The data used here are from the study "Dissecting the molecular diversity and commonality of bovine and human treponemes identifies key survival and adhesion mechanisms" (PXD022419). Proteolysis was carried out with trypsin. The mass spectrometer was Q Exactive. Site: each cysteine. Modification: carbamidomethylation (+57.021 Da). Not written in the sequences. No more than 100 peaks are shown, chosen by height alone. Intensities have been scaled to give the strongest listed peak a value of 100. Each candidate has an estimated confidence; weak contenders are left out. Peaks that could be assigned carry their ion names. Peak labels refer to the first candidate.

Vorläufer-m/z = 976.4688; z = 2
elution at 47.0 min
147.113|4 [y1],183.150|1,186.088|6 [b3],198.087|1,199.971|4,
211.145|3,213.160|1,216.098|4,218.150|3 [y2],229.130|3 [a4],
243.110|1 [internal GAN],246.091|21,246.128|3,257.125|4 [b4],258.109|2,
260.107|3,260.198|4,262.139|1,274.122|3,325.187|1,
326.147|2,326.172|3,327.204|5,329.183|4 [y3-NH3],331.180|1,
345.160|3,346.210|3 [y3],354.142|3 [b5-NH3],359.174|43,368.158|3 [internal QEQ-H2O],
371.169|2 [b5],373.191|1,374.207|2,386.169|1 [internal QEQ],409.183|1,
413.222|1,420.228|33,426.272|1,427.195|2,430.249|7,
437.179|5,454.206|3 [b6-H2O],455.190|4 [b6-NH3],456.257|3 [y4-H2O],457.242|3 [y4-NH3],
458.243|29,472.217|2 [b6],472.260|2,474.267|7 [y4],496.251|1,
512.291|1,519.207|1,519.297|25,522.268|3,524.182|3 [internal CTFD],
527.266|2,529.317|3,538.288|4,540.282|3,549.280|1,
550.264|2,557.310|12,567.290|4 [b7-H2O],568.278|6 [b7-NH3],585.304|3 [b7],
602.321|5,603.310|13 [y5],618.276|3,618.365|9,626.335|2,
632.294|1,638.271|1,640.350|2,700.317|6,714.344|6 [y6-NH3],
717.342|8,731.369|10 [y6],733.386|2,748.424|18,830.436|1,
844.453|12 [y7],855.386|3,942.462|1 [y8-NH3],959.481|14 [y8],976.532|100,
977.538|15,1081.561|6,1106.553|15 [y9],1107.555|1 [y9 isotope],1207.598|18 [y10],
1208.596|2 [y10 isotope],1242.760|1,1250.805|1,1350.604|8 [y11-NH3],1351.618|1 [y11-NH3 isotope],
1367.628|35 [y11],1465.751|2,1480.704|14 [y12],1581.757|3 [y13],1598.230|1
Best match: AGGANTLCTFDIQEQQAK, confident
Modifications: only the fixed ones
Formula: C81H130N24O30S
Theoretical neutral mass: 1950.9105 Da
Cleavages seen: 15 of 17
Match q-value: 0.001
Neutral mass: 1950.923 Da
Order taken from the database: A1-G3